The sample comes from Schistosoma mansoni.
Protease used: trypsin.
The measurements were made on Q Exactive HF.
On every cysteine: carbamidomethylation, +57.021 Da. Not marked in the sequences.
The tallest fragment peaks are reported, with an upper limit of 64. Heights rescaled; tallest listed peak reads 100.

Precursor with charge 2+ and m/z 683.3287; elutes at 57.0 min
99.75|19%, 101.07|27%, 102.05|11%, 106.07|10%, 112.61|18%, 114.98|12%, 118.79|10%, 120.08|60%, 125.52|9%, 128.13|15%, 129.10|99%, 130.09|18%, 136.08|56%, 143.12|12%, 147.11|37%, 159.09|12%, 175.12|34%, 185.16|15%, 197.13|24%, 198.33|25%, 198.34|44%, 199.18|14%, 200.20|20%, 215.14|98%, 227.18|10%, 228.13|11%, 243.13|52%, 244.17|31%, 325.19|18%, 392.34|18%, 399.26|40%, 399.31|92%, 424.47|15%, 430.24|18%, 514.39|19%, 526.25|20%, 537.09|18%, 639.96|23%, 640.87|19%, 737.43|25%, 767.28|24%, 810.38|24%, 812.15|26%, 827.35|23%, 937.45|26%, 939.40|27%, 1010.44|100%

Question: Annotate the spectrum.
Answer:
147.11	y1
244.17	y2
430.24	y3
939.40	y7
1010.44	y8
243.13	b2
129.10	y1-H2O
130.09	y1-NH3
102.05	a1
215.14	a2
136.08	immonium Y
159.09	immonium W

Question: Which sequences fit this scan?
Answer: ELIACYGEWPK (almost certain, 99%)

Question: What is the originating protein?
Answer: Putative dual specificity protein phosphatase (A0A3Q0KSP9), residues 149 to 159.

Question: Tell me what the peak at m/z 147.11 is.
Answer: m/z 147.11 = y1; the last residue (K), charge 1+.

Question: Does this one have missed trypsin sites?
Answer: None present.